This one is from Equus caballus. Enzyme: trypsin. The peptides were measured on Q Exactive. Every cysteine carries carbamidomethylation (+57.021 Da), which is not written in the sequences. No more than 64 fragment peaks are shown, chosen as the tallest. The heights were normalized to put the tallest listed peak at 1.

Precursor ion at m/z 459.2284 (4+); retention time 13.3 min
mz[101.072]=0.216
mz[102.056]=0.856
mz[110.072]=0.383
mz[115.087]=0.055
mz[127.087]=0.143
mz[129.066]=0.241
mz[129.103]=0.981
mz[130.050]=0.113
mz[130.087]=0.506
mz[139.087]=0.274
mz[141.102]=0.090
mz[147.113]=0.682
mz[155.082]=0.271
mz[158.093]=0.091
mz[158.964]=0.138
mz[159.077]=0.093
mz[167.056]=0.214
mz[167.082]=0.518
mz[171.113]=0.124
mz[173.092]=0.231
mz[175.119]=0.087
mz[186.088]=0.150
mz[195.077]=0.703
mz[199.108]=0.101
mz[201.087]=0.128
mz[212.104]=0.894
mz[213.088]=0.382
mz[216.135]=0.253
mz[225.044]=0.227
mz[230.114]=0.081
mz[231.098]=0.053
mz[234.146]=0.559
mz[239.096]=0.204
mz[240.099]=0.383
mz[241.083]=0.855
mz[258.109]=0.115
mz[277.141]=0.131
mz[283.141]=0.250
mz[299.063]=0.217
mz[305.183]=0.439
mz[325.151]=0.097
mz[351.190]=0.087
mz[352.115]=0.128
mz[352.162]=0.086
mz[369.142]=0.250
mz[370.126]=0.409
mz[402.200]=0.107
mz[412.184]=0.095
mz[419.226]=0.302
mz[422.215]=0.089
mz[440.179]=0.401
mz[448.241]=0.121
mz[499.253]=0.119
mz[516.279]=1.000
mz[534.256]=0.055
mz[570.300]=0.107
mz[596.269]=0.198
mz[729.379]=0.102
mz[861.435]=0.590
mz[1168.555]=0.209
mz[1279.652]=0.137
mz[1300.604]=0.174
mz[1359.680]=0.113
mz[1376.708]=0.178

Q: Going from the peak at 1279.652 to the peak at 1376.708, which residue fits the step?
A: They sit 97.056 apart, and that matches proline (P) (residue mass 97.053).

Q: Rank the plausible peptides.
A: QEEAPGHRPTTNPNASK (high)

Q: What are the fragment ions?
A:
  147.113 y1
  234.146 y2
  305.183 y3
  419.226 y4
  516.279 y5
  1279.652 y12
  1376.708 y13
  258.109 b2
  402.200 b11+++
  534.256 b15+++
  129.103 y1-H2O
  130.087 y1-NH3
  216.135 y2-H2O
  499.253 y5-NH3
  1359.680 y13-NH3
  240.099 b2-H2O
  241.083 b2-NH3
  369.142 b3-H2O
  370.126 b3-NH3
  440.179 b4-H2O
  1300.604 b12-H2O
  101.072 a1
  230.114 a2
  127.087 int PG-CO
  155.082 int PG
  158.093 int NA-CO
  159.077 int AS
  171.113 int PT-CO
  173.092 int EA-CO
  186.088 int NA
  199.108 int PT
  201.087 int EA
  212.104 int NP
  283.141 int PNA
  351.190 int GHR
  448.241 int PGHR
  102.056 imm. E
  110.072 imm. H

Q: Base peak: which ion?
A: The m/z 516.279 peak is y5, meaning the last 5 residues (PNASK), charge 1+.